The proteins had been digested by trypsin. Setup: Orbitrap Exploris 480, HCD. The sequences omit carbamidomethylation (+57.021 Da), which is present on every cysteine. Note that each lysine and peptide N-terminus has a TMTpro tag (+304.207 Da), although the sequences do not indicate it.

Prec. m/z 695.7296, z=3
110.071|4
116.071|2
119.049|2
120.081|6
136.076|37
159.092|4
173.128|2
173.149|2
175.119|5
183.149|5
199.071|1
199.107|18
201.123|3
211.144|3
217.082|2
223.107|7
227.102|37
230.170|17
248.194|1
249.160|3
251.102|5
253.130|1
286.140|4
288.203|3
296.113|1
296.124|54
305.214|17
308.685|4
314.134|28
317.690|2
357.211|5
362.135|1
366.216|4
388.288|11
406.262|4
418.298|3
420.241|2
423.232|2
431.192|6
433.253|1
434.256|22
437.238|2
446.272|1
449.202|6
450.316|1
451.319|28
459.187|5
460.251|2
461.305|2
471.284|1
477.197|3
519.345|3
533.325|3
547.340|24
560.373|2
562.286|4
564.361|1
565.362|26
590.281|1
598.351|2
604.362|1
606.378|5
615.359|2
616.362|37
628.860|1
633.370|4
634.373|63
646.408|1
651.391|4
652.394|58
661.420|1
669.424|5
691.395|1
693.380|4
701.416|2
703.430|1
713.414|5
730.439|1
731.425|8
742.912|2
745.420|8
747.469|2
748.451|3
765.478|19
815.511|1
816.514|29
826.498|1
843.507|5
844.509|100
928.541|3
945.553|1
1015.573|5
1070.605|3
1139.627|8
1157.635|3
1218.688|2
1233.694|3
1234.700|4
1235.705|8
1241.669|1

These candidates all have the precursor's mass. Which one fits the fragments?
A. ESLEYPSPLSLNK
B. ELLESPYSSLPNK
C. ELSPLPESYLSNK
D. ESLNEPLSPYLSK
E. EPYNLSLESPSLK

It's C: ELSPLPESYLSNK. In terms of matched b and y ions, the counts are 5 for A, 4 for B, 14 for C, 3 for D and 2 for E.

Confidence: confident, 99%
Peak annotations: b5 844.51, b3 634.37, y3 652.39, internal PES-18 296.12, b3-18 616.36, imm(Y) 136.08, internal PE 227.10, y1 451.32, internal PES 314.13, y2 565.36, b2 547.34, b1 434.26, y4 765.48, internal PE-28 199.11, whole tag 305.21, b4 731.43, b8-18 1139.63, internal SY-28 223.11, internal SY 251.10, b4-18 713.41, internal PL-28 183.15, y6 1015.57, a3 606.38, a1 406.26, b8 1157.64, y5 928.54, a2 519.35, internal PL 211.14, internal PESY 477.20, internal LS 201.12, b7 1070.61, y4-17 748.45, y4-18 747.47, internal LS-28 173.13, internal PLPE 437.24, internal ES 217.08, y8 1241.67, b5-18 826.50, internal ES-18 199.07, internal PESYL 590.28
Looks chimeric with: LLDGLEVTAR (2+, m/z 695.91): y1 175.12, y4 446.27, b3 646.41, b4 703.43, y7 745.42, b5 816.51, b6 945.55